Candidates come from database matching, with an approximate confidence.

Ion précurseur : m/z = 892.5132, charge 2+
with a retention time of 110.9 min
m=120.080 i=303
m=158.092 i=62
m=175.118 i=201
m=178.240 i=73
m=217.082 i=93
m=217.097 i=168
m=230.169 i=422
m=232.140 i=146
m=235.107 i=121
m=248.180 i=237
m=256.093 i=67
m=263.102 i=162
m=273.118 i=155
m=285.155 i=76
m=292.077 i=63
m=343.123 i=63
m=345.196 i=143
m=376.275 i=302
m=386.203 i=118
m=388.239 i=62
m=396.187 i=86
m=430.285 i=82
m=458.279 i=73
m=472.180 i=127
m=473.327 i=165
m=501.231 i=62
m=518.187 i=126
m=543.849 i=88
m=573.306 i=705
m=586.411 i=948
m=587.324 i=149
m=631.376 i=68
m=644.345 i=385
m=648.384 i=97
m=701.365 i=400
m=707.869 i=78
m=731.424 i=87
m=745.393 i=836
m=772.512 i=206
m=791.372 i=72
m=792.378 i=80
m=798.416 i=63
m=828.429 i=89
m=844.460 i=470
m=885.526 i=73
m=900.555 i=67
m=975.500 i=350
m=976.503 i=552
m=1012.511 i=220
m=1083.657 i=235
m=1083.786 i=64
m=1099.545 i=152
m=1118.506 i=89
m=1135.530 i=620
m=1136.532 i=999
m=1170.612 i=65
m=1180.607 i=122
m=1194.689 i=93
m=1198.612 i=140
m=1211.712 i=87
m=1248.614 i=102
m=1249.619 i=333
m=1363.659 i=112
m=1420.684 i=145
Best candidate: [TMT6plex]-DLDQPVDSVPLK[TMT6plex] (0.99)
Mods: a TMT 6/10/11-plex tag on the N-terminus and a TMT 6/10/11-plex tag on K12
Calculated mass: 1783.0133 Da
Backbone bonds with an ion: 9 of 11
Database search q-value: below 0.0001
Measured neutral mass: 1783.012 Da
Stretches of unproven order: V6-D7, P10-L11
Peak identities: {"230.169": "whole tag", "345.196": "b1", "376.275": "y1", "430.285": "a2", "458.279": "b2", "573.306": "b3", "586.411": "y3", "701.365": "b4", "772.512": "y5", "798.416": "b5", "1012.511": "b7", "1083.657": "y8", "1099.545": "b8", "1170.612": "a9", "1180.607": "b9-H2O", "1194.689": "y9-NH3", "1198.612": "b9", "1211.712": "y9"}

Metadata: The sample material stems from Felis catus. Experimental condition: material: kidney cortex. Proteolytic enzyme: trypsin. Instrument used: Orbitrap Fusion Lumos.